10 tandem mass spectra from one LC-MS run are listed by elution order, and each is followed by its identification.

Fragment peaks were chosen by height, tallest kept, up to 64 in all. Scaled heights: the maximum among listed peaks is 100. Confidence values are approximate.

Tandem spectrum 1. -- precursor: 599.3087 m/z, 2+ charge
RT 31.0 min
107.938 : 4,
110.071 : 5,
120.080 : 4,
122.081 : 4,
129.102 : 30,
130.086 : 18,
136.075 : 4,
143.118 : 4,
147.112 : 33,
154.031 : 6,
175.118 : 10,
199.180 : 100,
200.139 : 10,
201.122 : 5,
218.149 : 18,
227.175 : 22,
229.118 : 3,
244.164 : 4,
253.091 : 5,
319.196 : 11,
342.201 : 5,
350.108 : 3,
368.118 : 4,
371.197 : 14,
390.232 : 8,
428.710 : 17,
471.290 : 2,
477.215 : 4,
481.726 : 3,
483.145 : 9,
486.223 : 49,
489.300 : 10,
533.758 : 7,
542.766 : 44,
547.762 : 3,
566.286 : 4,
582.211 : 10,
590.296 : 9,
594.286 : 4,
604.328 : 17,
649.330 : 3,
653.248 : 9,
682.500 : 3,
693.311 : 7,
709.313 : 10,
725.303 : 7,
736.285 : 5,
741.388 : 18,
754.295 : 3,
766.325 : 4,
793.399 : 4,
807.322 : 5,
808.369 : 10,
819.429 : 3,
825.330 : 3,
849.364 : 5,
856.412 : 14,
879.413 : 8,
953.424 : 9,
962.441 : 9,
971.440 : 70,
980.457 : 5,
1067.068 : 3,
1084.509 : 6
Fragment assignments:
ion	m/z
Imm-H	110.071
y1-H2O	129.102
y1-NH3	130.086
y1	147.112
a2	199.180
y2-H2O	200.139
y2-NH3	201.122
y2	218.149
b2	227.175
internal-ID	229.118
internal-DH	253.091
y3	319.196
b3	342.201
internal-DDH	368.118
y7(2+)	371.197
y4	390.232
y8(2+)	428.710
y5-H2O	471.290
y9-H2O(2+)	477.215
b9-H2O(2+)	481.726
internal-DDHD	483.145
y9(2+)	486.223
y5	489.300
y10-H2O(2+)	533.758
y10(2+)	542.766
prec-H2O(2+)	590.296
b5	594.286
y6	604.328
b6	709.313
y7	741.388
y8	856.412
b8	879.413
y9-H2O	953.424
y9	971.440
b9	980.457
Candidate peptides:
1. LIDDHDVATAK	99%
Mods: none
Formula: C51H84N14O19
Monoisotopic mass: 1196.6037 Da
Precursor mass error: -0.7 ppm
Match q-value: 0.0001
Order not shown by the fragments: none

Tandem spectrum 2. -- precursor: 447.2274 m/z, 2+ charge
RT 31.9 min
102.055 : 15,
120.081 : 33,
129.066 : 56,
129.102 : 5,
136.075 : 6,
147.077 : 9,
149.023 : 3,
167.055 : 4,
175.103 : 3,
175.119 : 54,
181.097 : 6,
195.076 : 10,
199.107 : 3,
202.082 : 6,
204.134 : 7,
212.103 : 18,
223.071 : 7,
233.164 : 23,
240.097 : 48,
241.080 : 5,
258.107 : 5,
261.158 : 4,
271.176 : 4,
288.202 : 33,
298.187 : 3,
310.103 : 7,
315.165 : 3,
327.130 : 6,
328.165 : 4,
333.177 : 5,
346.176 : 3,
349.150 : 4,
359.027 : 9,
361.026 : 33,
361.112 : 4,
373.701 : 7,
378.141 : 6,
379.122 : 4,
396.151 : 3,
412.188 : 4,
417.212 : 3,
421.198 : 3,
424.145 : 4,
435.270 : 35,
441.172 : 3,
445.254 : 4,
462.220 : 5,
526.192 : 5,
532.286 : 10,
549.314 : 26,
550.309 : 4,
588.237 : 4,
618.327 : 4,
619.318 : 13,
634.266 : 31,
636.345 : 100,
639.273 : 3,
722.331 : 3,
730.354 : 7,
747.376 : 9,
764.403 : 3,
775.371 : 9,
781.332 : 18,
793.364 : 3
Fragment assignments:
ion	m/z
a1	102.055
Imm-F	120.081
y1	175.119
internal-SN	202.082
b2-H2O	240.097
b2-NH3	241.080
b2	258.107
y2-NH3	271.176
y2	288.202
b3-H2O	327.130
internal-SNF	349.150
y6-H2O(2+)	373.701
y3	435.270
b4-H2O	441.172
y4-NH3	532.286
y4	549.314
b5-H2O	588.237
y5-NH3	619.318
y5	636.345
y6-NH3	747.376
y6	764.403
Candidate peptides:
1. EQSNFLR	99%
Mods: none
Formula: C38H60N12O13
Monoisotopic mass: 892.4403 Da
Precursor mass error: -0.0 ppm
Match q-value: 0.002
Order not shown by the fragments: none
Probably co-isolated: LFGDEEGK/2 at m/z 447.71, with y2 204.134, b2 261.158, y3 333.177, y4 462.220, y6 634.266, y7 781.332

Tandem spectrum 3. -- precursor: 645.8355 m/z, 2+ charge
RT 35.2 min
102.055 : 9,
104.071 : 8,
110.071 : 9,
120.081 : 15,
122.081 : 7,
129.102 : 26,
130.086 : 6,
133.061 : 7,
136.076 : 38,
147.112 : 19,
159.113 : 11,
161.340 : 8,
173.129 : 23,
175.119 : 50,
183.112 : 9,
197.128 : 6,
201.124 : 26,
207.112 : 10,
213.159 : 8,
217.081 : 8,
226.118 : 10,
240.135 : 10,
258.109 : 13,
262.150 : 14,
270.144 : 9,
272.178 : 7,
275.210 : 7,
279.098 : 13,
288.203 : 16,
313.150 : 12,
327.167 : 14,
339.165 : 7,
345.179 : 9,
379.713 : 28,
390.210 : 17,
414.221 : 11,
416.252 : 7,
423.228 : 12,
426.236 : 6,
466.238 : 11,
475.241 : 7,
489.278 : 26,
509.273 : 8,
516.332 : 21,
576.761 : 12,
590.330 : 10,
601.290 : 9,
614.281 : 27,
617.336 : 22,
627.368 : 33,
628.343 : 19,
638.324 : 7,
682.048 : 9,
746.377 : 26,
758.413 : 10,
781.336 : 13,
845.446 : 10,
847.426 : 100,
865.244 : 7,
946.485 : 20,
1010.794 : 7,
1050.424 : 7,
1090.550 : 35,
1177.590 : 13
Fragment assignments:
ion	m/z
Imm-E	102.055
a2	173.129
y1	175.119
b2-H2O	183.112
b2	201.124
b3-H2O	240.135
internal-EQ	258.109
y2	262.150
b4-H2O	327.167
b4	345.179
y3	390.210
b5-H2O	426.236
y4	489.278
y5	617.336
y6	746.377
y7	847.426
y8	946.485
y10	1090.550
y11	1177.590
Candidate peptides:
1. LSGSVTEQVQSR	99%
Mods: none
Formula: C52H91N17O21
Monoisotopic mass: 1289.6575 Da
Precursor mass error: -0.8 ppm
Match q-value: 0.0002
Species: Marchantia polymorpha
Order not shown by the fragments: G3-S4

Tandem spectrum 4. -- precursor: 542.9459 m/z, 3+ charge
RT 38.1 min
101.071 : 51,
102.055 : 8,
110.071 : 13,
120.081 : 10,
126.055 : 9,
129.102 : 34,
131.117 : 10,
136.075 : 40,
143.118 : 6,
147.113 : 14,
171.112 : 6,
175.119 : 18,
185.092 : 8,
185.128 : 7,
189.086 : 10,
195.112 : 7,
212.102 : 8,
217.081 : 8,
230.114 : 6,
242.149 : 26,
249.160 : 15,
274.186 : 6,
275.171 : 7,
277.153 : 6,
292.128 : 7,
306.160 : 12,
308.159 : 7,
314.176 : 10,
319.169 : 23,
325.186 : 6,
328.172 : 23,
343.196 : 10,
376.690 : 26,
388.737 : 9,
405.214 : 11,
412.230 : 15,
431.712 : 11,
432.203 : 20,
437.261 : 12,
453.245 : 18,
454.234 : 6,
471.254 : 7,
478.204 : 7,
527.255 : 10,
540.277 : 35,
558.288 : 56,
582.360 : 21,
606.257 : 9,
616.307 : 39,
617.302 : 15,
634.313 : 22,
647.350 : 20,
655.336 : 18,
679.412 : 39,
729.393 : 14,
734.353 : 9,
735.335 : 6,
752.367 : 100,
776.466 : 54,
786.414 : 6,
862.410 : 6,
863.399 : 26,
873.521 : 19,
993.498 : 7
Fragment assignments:
ion	m/z
a1	101.071
Imm-H	110.071
y1-H2O	129.102
Imm-Y	136.075
y1	147.113
b2-H2O	212.102
b2	230.114
internal-IQ	242.149
internal-YI-CO	249.160
y2	275.171
internal-YI	277.153
internal-QY	292.128
b3-H2O	325.186
b3	343.196
y6(2+)	376.690
internal-IQY	405.214
y3	412.230
y7-H2O(2+)	431.712
y7-NH3(2+)	432.203
b4-H2O	453.245
b4	471.254
internal-PQDH	478.204
y4	527.255
internal-PQDHQ	606.257
b5-H2O	616.307
b5	634.313
b6-H2O	729.393
y6-H2O	734.353
y6-NH3	735.335
y6	752.367
y7-H2O	862.410
y7-NH3	863.399
Candidate peptides:
1. QTIQYIQPQDHQK	99%
Mods: none
Formula: C71H111N21O23
Monoisotopic mass: 1625.8162 Da
Precursor mass error: -0.2 ppm
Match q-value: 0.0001
Species: Marchantia polymorpha
Order not shown by the fragments: Q1-T2, I6-Q7, P8-Q9
Probably co-isolated: KQEATPPPPPPPVAAK/3 at m/z 542.31, with b5 558.288, y6 582.360, b6 655.336, y7 679.412, y8 776.466, y9 873.521

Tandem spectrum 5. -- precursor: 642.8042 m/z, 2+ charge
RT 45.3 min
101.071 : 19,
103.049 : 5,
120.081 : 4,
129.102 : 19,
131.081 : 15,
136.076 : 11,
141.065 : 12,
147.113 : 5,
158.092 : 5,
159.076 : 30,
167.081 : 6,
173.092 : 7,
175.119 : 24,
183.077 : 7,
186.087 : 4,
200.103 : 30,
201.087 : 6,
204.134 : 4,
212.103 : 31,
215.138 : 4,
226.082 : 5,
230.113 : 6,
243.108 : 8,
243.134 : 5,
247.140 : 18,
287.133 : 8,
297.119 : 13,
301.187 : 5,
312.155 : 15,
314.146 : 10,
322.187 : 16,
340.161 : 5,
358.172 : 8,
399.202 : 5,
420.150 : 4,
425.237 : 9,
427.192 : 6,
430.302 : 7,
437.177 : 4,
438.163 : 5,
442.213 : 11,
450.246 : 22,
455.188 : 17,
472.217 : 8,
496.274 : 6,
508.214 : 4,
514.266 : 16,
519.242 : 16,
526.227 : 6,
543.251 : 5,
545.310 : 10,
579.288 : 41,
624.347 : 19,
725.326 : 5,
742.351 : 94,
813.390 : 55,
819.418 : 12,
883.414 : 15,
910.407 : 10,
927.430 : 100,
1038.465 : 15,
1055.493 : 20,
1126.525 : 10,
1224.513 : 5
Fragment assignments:
ion	m/z
Imm-Q	101.071
Imm-F	120.081
a2	131.081
Imm-Y	136.076
b2-H2O	141.065
y1-NH3	158.092
b2	159.076
y1	175.119
internal-NA	186.087
internal-AQ	200.103
b3-H2O	212.103
b3	230.113
internal-QN	243.108
internal-SAQ	287.133
internal-AQN	314.146
y2	322.187
b4-H2O	340.161
b4	358.172
y3	450.246
b5-NH3	455.188
b5	472.217
y8-H2O(2+)	519.242
b6-NH3	526.227
b6	543.251
y4	579.288
y5-NH3	725.326
y5	742.351
y6	813.390
y7-NH3	910.407
y7	927.430
y8-NH3	1038.465
y8	1055.493
y9	1126.525
Candidate peptides:
1. ASAQNAYEQFR	99%
Mods: none
Formula: C55H81N17O19
Monoisotopic mass: 1283.5895 Da
Precursor mass error: +3.4 ppm
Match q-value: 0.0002
Species: Marchantia polymorpha
Order not shown by the fragments: A1-S2

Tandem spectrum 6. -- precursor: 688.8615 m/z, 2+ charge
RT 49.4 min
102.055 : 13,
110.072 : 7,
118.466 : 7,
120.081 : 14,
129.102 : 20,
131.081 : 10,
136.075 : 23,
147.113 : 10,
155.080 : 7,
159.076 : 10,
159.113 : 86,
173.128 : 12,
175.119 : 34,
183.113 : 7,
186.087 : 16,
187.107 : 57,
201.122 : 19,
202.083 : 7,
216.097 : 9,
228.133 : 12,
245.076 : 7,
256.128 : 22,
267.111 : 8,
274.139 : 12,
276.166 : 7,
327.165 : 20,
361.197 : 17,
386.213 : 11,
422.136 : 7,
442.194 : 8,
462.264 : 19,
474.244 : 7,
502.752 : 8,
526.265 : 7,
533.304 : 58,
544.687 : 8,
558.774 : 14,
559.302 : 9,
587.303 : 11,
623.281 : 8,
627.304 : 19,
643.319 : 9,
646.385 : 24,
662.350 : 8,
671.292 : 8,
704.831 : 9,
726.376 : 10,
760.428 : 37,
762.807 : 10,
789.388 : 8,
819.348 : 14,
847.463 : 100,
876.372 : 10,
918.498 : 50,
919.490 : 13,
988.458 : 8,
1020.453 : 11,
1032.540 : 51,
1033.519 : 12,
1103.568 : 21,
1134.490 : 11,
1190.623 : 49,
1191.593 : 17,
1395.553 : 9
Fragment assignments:
ion	m/z
internal-SA-CO	131.081
internal-SA	159.076
a2	159.113
internal-TV-CO	173.128
y1	175.119
internal-TV-H2O	183.113
internal-AN	186.087
b2	187.107
internal-TV	201.122
internal-SN	202.083
internal-NI	228.133
b3-H2O	256.128
b3	274.139
b4-H2O	327.165
b5-NH3	442.194
y4	462.264
y5	533.304
y12-NH3(2+)	587.303
y6	646.385
y7	760.428
y8	847.463
y9	918.498
y10	1032.540
y11	1103.568
y12	1190.623
Candidate peptides:
1. SVSANASNIASTVR	99%
Mods: none
Formula: C55H97N19O22
Monoisotopic mass: 1375.7056 Da
Precursor mass error: +2.1 ppm
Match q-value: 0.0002
Order not shown by the fragments: S1-V2, S11-V13

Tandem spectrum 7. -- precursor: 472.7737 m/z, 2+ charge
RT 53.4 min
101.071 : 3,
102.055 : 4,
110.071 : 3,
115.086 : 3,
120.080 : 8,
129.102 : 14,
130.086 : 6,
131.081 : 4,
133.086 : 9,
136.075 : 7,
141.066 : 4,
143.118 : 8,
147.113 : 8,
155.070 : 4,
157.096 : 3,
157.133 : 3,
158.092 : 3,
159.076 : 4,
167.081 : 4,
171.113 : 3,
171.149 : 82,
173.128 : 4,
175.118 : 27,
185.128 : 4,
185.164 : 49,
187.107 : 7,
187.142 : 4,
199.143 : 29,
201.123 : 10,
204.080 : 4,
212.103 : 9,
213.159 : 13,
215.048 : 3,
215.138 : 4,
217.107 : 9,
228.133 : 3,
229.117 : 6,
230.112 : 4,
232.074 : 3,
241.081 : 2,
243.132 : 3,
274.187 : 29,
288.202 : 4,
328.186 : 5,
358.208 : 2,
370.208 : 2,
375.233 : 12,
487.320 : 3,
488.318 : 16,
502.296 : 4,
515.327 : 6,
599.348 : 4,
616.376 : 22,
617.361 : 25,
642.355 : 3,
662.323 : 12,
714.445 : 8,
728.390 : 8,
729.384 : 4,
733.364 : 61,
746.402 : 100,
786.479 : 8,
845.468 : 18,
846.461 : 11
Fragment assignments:
ion	m/z
Imm-E	102.055
y1-NH3	158.092
a2	171.149
internal-LS-CO	173.128
y1	175.118
b2	199.143
internal-LS	201.123
internal-EL-CO	215.138
internal-VE	229.117
internal-EL	243.132
y2	288.202
b3	328.186
y3-NH3	358.208
y3	375.233
y4	488.318
y5-H2O	599.348
y5	617.361
y6-H2O	728.390
y6	746.402
y7	845.468
Candidate peptides:
1. VVEELSLR	99%
Mods: none
Formula: C41H73N11O14
Monoisotopic mass: 943.5338 Da
Precursor mass error: -1.1 ppm
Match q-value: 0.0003
Order not shown by the fragments: none

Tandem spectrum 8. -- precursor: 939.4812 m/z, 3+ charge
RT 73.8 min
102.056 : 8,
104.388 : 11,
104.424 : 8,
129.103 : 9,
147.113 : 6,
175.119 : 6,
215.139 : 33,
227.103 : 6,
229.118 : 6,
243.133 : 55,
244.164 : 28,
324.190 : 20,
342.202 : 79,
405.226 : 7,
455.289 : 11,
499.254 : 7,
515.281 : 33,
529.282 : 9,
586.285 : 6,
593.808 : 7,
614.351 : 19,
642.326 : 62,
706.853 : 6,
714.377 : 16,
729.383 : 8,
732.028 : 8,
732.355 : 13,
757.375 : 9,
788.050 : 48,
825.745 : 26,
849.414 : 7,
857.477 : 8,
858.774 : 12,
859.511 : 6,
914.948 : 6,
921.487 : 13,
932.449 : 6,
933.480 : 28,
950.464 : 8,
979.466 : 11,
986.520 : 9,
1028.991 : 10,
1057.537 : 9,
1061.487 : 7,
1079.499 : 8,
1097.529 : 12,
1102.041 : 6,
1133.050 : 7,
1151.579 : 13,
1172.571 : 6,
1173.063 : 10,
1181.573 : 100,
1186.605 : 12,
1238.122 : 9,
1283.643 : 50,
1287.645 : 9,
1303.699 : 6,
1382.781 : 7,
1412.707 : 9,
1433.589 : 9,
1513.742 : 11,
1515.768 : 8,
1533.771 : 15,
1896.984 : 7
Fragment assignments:
ion	m/z
a1	102.056
y1-H2O	129.103
y1	147.113
a2	215.139
internal-EP	227.103
internal-VE	229.118
b2	243.133
y2	244.164
b3-H2O	324.190
b3	342.202
internal-PAHV	405.226
b4	455.289
y5	515.281
y10(2+)	529.282
y11(2+)	593.808
y6	614.351
y12(2+)	642.326
y13(2+)	706.853
y7	729.383
y14(2+)	757.375
y23(3+)	825.745
y8	857.477
y24(3+)	858.774
b8	859.511
y17(2+)	914.948
prec-H2O(3+)	933.480
y18(2+)	979.466
y9	986.520
y19(2+)	1028.991
y10	1057.537
y20(2+)	1097.529
b20(2+)	1102.041
y21(2+)	1133.050
b21(2+)	1151.579
y22-H2O(2+)	1172.571
y22-NH3(2+)	1173.063
y22(2+)	1181.573
y11	1186.605
y23(2+)	1238.122
y12	1283.643
y24(2+)	1287.645
b12	1303.699
y13	1412.707
y14	1513.742
b14-H2O	1515.768
b14	1533.771
Candidate peptides:
1. EIVLPAHVEESVTEPEAEKDVPSSPK	99%
Mods: none
Formula: C123H198N30O45
Monoisotopic mass: 2815.4127 Da
Precursor mass error: +3.2 ppm
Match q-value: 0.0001
Order not shown by the fragments: E1-I2, E10-V12, P22-S24

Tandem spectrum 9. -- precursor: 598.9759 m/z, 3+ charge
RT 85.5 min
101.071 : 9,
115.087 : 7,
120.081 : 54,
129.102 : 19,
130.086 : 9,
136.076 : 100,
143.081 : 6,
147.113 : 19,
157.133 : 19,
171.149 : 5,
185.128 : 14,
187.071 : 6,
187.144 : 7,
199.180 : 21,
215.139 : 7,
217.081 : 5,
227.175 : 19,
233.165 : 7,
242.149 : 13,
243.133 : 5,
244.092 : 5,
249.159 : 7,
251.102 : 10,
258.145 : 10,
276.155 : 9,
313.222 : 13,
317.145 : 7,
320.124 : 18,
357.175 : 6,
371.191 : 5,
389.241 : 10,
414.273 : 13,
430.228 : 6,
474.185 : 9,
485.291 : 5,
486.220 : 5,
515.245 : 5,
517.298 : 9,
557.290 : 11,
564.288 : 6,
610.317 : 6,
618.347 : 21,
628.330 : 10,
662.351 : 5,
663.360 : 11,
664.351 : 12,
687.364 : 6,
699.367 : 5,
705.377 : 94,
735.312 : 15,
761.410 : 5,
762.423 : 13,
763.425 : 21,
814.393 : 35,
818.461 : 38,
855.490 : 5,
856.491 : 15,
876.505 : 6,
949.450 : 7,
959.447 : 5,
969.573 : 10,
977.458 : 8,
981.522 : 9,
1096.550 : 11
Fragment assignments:
ion	m/z
Imm-Q	101.071
internal-AA-CO	115.087
y1-H2O	129.102
y1-NH3	130.086
Imm-Y	136.076
internal-AA	143.081
y1	147.113
a2	157.133
b2	185.128
internal-DA	187.071
internal-LE-CO	215.139
internal-TD	217.081
b3	242.149
internal-LE	243.133
y2-H2O	258.145
y2	276.155
internal-STQ	317.145
internal-QLE	371.191
y3	389.241
internal-LSTQ	430.228
y4	517.298
b6	557.290
b7-H2O	610.317
y5	618.347
b7	628.330
y6-H2O	687.364
b8	699.367
y6	705.377
b9	814.393
y7	818.461
b10-H2O	959.447
b10	977.458
y8	981.522
y9	1096.550
Candidate peptides:
1. LAGVTDAADYLSTQLEK	99%
Mods: none
Formula: C78H127N19O29
Monoisotopic mass: 1793.9047 Da
Precursor mass error: +0.6 ppm
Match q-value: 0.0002
Order not shown by the fragments: L1-A2, V4-D6

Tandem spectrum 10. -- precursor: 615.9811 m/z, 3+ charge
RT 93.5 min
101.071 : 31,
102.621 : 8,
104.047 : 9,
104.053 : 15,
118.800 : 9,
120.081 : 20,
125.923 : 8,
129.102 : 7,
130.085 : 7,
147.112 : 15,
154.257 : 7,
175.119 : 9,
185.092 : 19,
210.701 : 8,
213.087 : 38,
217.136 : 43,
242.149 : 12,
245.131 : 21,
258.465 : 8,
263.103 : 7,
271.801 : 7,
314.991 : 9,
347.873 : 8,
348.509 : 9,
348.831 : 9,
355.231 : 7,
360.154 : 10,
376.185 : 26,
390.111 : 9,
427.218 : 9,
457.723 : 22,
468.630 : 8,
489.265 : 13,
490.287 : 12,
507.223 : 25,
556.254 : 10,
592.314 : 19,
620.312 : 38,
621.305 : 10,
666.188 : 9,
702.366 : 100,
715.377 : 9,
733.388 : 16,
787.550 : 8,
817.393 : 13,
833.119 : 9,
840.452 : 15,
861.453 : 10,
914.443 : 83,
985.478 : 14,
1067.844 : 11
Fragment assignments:
ion	m/z
Imm-Q	101.071
Imm-M	104.053
Imm-F	120.081
y1-H2O	129.102
y1-NH3	130.085
y1	147.112
internal-PD-CO	185.092
internal-PD	213.087
a2	217.136
internal-LQ	242.149
b2	245.131
internal-FD	263.103
internal-ILQ	355.231
internal-LFD	376.185
internal-PDTL	427.218
y8(2+)	457.723
y4	490.287
b4	507.223
a5	592.314
b5	620.312
y6	702.366
b6-H2O	715.377
b6	733.388
y7	817.393
b7	861.453
y8	914.443
y9	985.478
Candidate peptides:
1. MLFDILQAPDPDTLEK	99%
Mods: none
Formula: C83H132N18O27S
Monoisotopic mass: 1844.9230 Da
Precursor mass error: -0.8 ppm
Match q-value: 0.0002
Species: Marchantia polymorpha
Order not shown by the fragments: M1-L2, F3-D4, P11-D12, T13-E15

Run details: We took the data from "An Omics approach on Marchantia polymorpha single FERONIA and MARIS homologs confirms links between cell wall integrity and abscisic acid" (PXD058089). Sampled organism(s): Marchantia polymorpha. The sample: run type: fraction series; material: thallus with rhizoids; pooled conditions: Tak-1, Tak-2, Mpfer-1, Mpmri-1; extract: strong cation exchange fractionation; fraction: SCX fraction 6. The digestion used trypsin. Acquisition details: instrument Q Exactive Plus, fragmentation HCD.